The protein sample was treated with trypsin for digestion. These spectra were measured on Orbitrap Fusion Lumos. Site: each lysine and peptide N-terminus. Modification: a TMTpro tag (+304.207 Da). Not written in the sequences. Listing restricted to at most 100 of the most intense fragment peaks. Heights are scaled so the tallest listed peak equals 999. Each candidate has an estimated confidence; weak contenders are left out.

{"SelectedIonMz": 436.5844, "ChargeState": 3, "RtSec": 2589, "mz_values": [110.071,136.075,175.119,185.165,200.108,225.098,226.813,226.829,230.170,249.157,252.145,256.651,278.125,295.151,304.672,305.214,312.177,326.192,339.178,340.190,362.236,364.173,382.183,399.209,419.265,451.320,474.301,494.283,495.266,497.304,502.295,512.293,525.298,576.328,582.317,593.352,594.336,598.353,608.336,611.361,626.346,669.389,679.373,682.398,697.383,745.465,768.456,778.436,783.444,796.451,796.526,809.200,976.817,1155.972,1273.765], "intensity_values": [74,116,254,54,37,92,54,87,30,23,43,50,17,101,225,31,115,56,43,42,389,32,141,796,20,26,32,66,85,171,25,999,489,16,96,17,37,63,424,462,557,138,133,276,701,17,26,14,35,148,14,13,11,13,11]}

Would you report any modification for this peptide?
No, nothing to report.

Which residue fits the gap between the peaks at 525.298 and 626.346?
Delta = 101.048; match: threonine (T) (residue mass 101.048).

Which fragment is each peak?
512.293 [y4] | 399.209 [y3] | 697.383 [b4] | 626.346 [b3] | 525.298 [b2] | 611.361 [y5] | 608.336 [b3-18] | 362.236 [b1] | 682.398 [y6] | 175.119 [y1] | 497.304 [a2] | 796.451 [b5] | 382.183 [y3-17] | 669.389 [a4] | 679.373 [b4-18] | 136.075 [imm. Y] | 312.177 [y2] | 295.151 [y2-17] | 225.098 [int. SH] | 495.266 [y4-17] | 110.071 [imm. H] | 494.283 [y4-18] | 598.353 [a3] | 256.651 [y4^2] | 200.108 [y3^2] | 594.336 [y5-17] | 783.444 [y7] | 305.214 [intact tag] | 768.456 [a5] | 593.352 [y5-18] | 778.436 [b5-18]

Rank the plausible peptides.
- GYTAVISHR (0.99)